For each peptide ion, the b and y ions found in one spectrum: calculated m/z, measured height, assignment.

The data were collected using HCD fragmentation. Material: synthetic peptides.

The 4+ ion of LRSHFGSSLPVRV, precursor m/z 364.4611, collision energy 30
productMz:118.086; RelativeIntensity:16; id:y1
productMz:235.658; RelativeIntensity:414; id:y4++
productMz:247.645; RelativeIntensity:81; id:b4++
productMz:274.187; RelativeIntensity:192; id:y2
productMz:321.180; RelativeIntensity:121; id:b5++
productMz:349.690; RelativeIntensity:408; id:b6++
productMz:357.224; RelativeIntensity:17; id:b3
productMz:373.256; RelativeIntensity:355; id:y3
productMz:393.206; RelativeIntensity:194; id:b7++
productMz:436.722; RelativeIntensity:122; id:b8++
productMz:470.309; RelativeIntensity:999; id:y4
productMz:494.283; RelativeIntensity:436; id:b4
productMz:641.352; RelativeIntensity:53; id:b5
productMz:698.373; RelativeIntensity:55; id:b6
productMz:872.437; RelativeIntensity:18; id:b8

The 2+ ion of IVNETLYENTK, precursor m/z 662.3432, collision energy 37
productMz:147.113; RelativeIntensity:117; id:y1
productMz:213.160; RelativeIntensity:679; id:b2
productMz:248.160; RelativeIntensity:255; id:y2
productMz:327.203; RelativeIntensity:213; id:b3
productMz:327.658; RelativeIntensity:6; id:y5++
productMz:362.203; RelativeIntensity:690; id:y3
productMz:384.200; RelativeIntensity:10; id:y6++
productMz:491.246; RelativeIntensity:597; id:y4
productMz:557.293; RelativeIntensity:31; id:b5
productMz:654.309; RelativeIntensity:999; id:y5
productMz:767.393; RelativeIntensity:489; id:y6
productMz:868.441; RelativeIntensity:579; id:y7
productMz:997.484; RelativeIntensity:219; id:y8
productMz:1111.527; RelativeIntensity:570; id:y9
productMz:1210.595; RelativeIntensity:92; id:y10

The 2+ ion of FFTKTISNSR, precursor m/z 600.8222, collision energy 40
productMz:175.119; RelativeIntensity:208; id:y1
productMz:262.151; RelativeIntensity:88; id:y2
productMz:295.144; RelativeIntensity:150; id:b2
productMz:376.194; RelativeIntensity:58; id:y3
productMz:396.192; RelativeIntensity:15; id:b3
productMz:403.230; RelativeIntensity:51; id:y7++
productMz:453.754; RelativeIntensity:12; id:y8++
productMz:463.226; RelativeIntensity:278; id:y4
productMz:527.288; RelativeIntensity:12; id:y9++
productMz:576.310; RelativeIntensity:369; id:y5
productMz:625.334; RelativeIntensity:16; id:b5
productMz:677.358; RelativeIntensity:999; id:y6
productMz:805.453; RelativeIntensity:304; id:y7
productMz:906.500; RelativeIntensity:428; id:y8
productMz:1053.569; RelativeIntensity:39; id:y9

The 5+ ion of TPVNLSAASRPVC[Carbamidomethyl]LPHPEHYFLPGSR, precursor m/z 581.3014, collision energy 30
productMz:175.119; RelativeIntensity:47; id:y1
productMz:199.108; RelativeIntensity:93; id:b2
productMz:208.616; RelativeIntensity:246; id:y4++
productMz:262.151; RelativeIntensity:5; id:y2
productMz:265.158; RelativeIntensity:10; id:y5++
productMz:298.176; RelativeIntensity:56; id:b3
productMz:319.172; RelativeIntensity:96; id:y3
productMz:412.219; RelativeIntensity:48; id:b4
productMz:416.225; RelativeIntensity:999; id:y4
productMz:488.754; RelativeIntensity:25; id:y8++
productMz:517.269; RelativeIntensity:21; id:y13+++
productMz:525.303; RelativeIntensity:37; id:b5
productMz:529.309; RelativeIntensity:187; id:y5
productMz:553.275; RelativeIntensity:22; id:y9++
productMz:567.635; RelativeIntensity:8; id:b16+++
productMz:597.336; RelativeIntensity:7; id:b12++
productMz:601.801; RelativeIntensity:70; id:y10++
productMz:612.335; RelativeIntensity:8; id:b6
productMz:643.000; RelativeIntensity:43; id:b18+++
productMz:670.331; RelativeIntensity:16; id:y11++
productMz:676.378; RelativeIntensity:120; id:y6
productMz:677.351; RelativeIntensity:67; id:b13++
productMz:688.686; RelativeIntensity:274; id:b19+++
productMz:717.030; RelativeIntensity:24; id:y18+++
productMz:718.857; RelativeIntensity:21; id:y12++
productMz:733.893; RelativeIntensity:15; id:b14++
productMz:740.709; RelativeIntensity:31; id:y19+++
productMz:743.041; RelativeIntensity:110; id:b20+++
productMz:764.388; RelativeIntensity:81; id:y20+++
productMz:792.064; RelativeIntensity:41; id:b21+++
productMz:793.399; RelativeIntensity:181; id:y21+++
productMz:831.094; RelativeIntensity:38; id:y22+++
productMz:839.441; RelativeIntensity:36; id:y7
productMz:850.949; RelativeIntensity:27; id:b16++
productMz:869.108; RelativeIntensity:37; id:y23+++
productMz:934.482; RelativeIntensity:25; id:y25+++
productMz:963.996; RelativeIntensity:22; id:b18++
productMz:976.500; RelativeIntensity:9; id:y8
productMz:1202.595; RelativeIntensity:22; id:y10

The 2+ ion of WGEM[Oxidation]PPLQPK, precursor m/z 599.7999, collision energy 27
productMz:147.113; RelativeIntensity:86; id:y1
productMz:244.108; RelativeIntensity:100; id:b2
productMz:244.166; RelativeIntensity:480; id:y2
productMz:373.151; RelativeIntensity:202; id:b3
productMz:506.760; RelativeIntensity:59; id:y9++
productMz:520.186; RelativeIntensity:369; id:b4
productMz:582.361; RelativeIntensity:116; id:y5
productMz:679.414; RelativeIntensity:999; id:y6
productMz:826.449; RelativeIntensity:147; id:y7
productMz:955.434; RelativeIntensity:202; id:b8
productMz:1012.513; RelativeIntensity:233; id:y9

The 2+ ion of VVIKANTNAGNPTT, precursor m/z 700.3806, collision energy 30
productMz:120.066; RelativeIntensity:19; id:y1
productMz:199.144; RelativeIntensity:240; id:b2
productMz:221.113; RelativeIntensity:106; id:y2
productMz:312.228; RelativeIntensity:57; id:b3
productMz:318.166; RelativeIntensity:999; id:y3
productMz:420.751; RelativeIntensity:39; id:b8++
productMz:432.209; RelativeIntensity:39; id:y4
productMz:440.323; RelativeIntensity:29; id:b4
productMz:456.269; RelativeIntensity:43; id:b9++
productMz:484.780; RelativeIntensity:12; id:b10++
productMz:489.230; RelativeIntensity:11; id:y5
productMz:511.360; RelativeIntensity:72; id:b5
productMz:541.801; RelativeIntensity:44; id:b11++
productMz:560.267; RelativeIntensity:23; id:y6
productMz:590.328; RelativeIntensity:15; id:b12++
productMz:601.312; RelativeIntensity:14; id:y12++
productMz:625.403; RelativeIntensity:66; id:b6
productMz:640.852; RelativeIntensity:13; id:b13++
productMz:726.451; RelativeIntensity:34; id:b7
productMz:840.494; RelativeIntensity:72; id:b8
productMz:911.531; RelativeIntensity:74; id:b9
productMz:960.438; RelativeIntensity:12; id:y10
productMz:968.552; RelativeIntensity:69; id:b10
productMz:1082.595; RelativeIntensity:533; id:b11
productMz:1088.533; RelativeIntensity:40; id:y11
productMz:1201.617; RelativeIntensity:40; id:y12

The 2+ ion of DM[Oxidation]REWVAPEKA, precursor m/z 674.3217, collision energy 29
productMz:218.150; RelativeIntensity:517; id:y2
productMz:258.145; RelativeIntensity:38; id:y5++
productMz:347.193; RelativeIntensity:54; id:y3
productMz:367.650; RelativeIntensity:26; id:b5++
productMz:417.184; RelativeIntensity:30; id:b6++
productMz:419.171; RelativeIntensity:17; id:b3
productMz:444.245; RelativeIntensity:748; id:y4
productMz:452.703; RelativeIntensity:57; id:b7++
productMz:501.229; RelativeIntensity:57; id:b8++
productMz:515.282; RelativeIntensity:271; id:y5
productMz:548.213; RelativeIntensity:36; id:b4
productMz:565.750; RelativeIntensity:11; id:b9++
productMz:614.351; RelativeIntensity:35; id:y6
productMz:616.808; RelativeIntensity:472; id:y10++
productMz:629.798; RelativeIntensity:22; id:b10++
productMz:734.293; RelativeIntensity:85; id:b5
productMz:800.430; RelativeIntensity:24; id:y7
productMz:833.361; RelativeIntensity:318; id:b6
productMz:904.398; RelativeIntensity:999; id:b7
productMz:929.473; RelativeIntensity:20; id:y8
productMz:1130.494; RelativeIntensity:335; id:b9

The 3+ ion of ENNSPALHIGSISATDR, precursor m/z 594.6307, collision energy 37
productMz:175.119; RelativeIntensity:304; id:y1
productMz:244.093; RelativeIntensity:111; id:b2
productMz:290.146; RelativeIntensity:30; id:y2
productMz:358.136; RelativeIntensity:27; id:b3
productMz:391.194; RelativeIntensity:89; id:y3
productMz:462.231; RelativeIntensity:130; id:y4
productMz:528.775; RelativeIntensity:244; id:y10++
productMz:549.263; RelativeIntensity:474; id:y5
productMz:585.317; RelativeIntensity:54; id:y11++
productMz:620.836; RelativeIntensity:42; id:y12++
productMz:662.347; RelativeIntensity:95; id:y6
productMz:669.362; RelativeIntensity:169; id:y13++
productMz:712.878; RelativeIntensity:48; id:y14++
productMz:749.379; RelativeIntensity:157; id:y7
productMz:769.900; RelativeIntensity:25; id:y15++
productMz:806.400; RelativeIntensity:999; id:y8
productMz:919.484; RelativeIntensity:486; id:y9
productMz:1056.543; RelativeIntensity:224; id:y10
productMz:1169.627; RelativeIntensity:43; id:y11

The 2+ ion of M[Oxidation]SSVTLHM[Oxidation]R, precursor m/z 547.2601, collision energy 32
productMz:175.119; RelativeIntensity:149; id:y1
productMz:235.075; RelativeIntensity:999; id:b2
productMz:286.652; RelativeIntensity:27; id:y4++
productMz:322.107; RelativeIntensity:156; id:b3
productMz:322.154; RelativeIntensity:180; id:y2
productMz:337.176; RelativeIntensity:141; id:y5++
productMz:386.710; RelativeIntensity:99; id:y6++
productMz:430.226; RelativeIntensity:229; id:y7++
productMz:459.213; RelativeIntensity:691; id:y3
productMz:473.742; RelativeIntensity:153; id:y8++
productMz:572.297; RelativeIntensity:377; id:y4
productMz:635.307; RelativeIntensity:33; id:b6
productMz:673.345; RelativeIntensity:971; id:y5
productMz:772.413; RelativeIntensity:298; id:y6
productMz:859.445; RelativeIntensity:570; id:y7
productMz:946.477; RelativeIntensity:288; id:y8

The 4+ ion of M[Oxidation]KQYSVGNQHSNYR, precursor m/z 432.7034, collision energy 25
productMz:175.119; RelativeIntensity:17; id:y1
productMz:202.602; RelativeIntensity:2; id:b3++
productMz:270.132; RelativeIntensity:79; id:y4++
productMz:276.138; RelativeIntensity:27; id:b2
productMz:284.133; RelativeIntensity:7; id:b4++
productMz:306.811; RelativeIntensity:3; id:y7+++
productMz:325.818; RelativeIntensity:13; id:y8+++
productMz:327.649; RelativeIntensity:48; id:b5++
productMz:338.182; RelativeIntensity:13; id:y2
productMz:338.662; RelativeIntensity:33; id:y5++
productMz:358.841; RelativeIntensity:24; id:y9+++
productMz:377.184; RelativeIntensity:3; id:b6++
productMz:387.851; RelativeIntensity:3; id:y10+++
productMz:402.691; RelativeIntensity:24; id:y6++
productMz:404.196; RelativeIntensity:66; id:b3
productMz:405.694; RelativeIntensity:2; id:b7++
productMz:426.196; RelativeIntensity:3; id:b11+++
productMz:452.225; RelativeIntensity:22; id:y3
productMz:459.712; RelativeIntensity:75; id:y7++
productMz:488.223; RelativeIntensity:999; id:y8++
productMz:527.590; RelativeIntensity:26; id:y13+++
productMz:537.757; RelativeIntensity:451; id:y9++
productMz:539.257; RelativeIntensity:134; id:y4
productMz:567.260; RelativeIntensity:43; id:b4
productMz:581.273; RelativeIntensity:178; id:y10++
productMz:654.292; RelativeIntensity:83; id:b5
productMz:662.805; RelativeIntensity:14; id:y11++
productMz:676.316; RelativeIntensity:108; id:y5
productMz:726.834; RelativeIntensity:2; id:y12++
productMz:753.360; RelativeIntensity:5; id:b6
productMz:804.375; RelativeIntensity:20; id:y6
productMz:918.418; RelativeIntensity:6; id:y7
productMz:975.439; RelativeIntensity:13; id:y8

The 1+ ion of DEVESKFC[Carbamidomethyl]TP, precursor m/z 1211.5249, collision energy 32
productMz:116.071; RelativeIntensity:12; id:y1
productMz:217.118; RelativeIntensity:25; id:y2
productMz:245.077; RelativeIntensity:962; id:b2
productMz:344.145; RelativeIntensity:857; id:b3
productMz:377.149; RelativeIntensity:32; id:y3
productMz:473.188; RelativeIntensity:650; id:b4
productMz:560.220; RelativeIntensity:439; id:b5
productMz:652.312; RelativeIntensity:246; id:y5
productMz:688.315; RelativeIntensity:196; id:b6
productMz:739.344; RelativeIntensity:190; id:y6
productMz:835.383; RelativeIntensity:999; id:b7
productMz:868.387; RelativeIntensity:61; id:y7
productMz:995.414; RelativeIntensity:345; id:b8
productMz:1096.462; RelativeIntensity:298; id:b9

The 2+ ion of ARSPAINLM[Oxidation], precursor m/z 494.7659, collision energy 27
productMz:166.053; RelativeIntensity:788; id:y1
productMz:242.137; RelativeIntensity:4; id:b5++
productMz:279.137; RelativeIntensity:509; id:y2
productMz:298.679; RelativeIntensity:26; id:b6++
productMz:315.178; RelativeIntensity:50; id:b3
productMz:355.701; RelativeIntensity:84; id:b7++
productMz:393.180; RelativeIntensity:126; id:y3
productMz:412.243; RelativeIntensity:66; id:b8++
productMz:483.267; RelativeIntensity:246; id:b5
productMz:506.264; RelativeIntensity:24; id:y4
productMz:596.352; RelativeIntensity:550; id:b6
productMz:674.354; RelativeIntensity:20; id:y6
productMz:710.394; RelativeIntensity:999; id:b7
productMz:761.386; RelativeIntensity:12; id:y7
productMz:823.478; RelativeIntensity:576; id:b8